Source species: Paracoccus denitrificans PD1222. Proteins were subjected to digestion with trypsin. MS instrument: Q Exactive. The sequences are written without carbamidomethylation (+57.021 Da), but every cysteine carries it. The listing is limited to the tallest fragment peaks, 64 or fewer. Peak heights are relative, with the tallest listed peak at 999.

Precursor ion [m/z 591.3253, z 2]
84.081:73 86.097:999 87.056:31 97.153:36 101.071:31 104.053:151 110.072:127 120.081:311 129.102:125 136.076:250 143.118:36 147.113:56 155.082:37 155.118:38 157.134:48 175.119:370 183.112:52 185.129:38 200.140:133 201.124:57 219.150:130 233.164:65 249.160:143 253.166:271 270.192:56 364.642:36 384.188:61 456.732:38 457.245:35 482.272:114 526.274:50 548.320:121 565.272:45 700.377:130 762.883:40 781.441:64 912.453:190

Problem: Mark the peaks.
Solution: 175.119 y1+ | 700.377 y5+ | 912.453 y7+ | 456.732 y7++ | 270.192 b2+ | 482.272 b4+ | 781.441 b6+ | 384.188 y3-NH3+ | 526.274 y8-NH3++ | 253.166 b2-NH3+ | 86.097 immonium L/I

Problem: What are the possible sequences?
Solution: LRPDLWPER [0.98]

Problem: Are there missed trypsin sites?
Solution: No missed sites.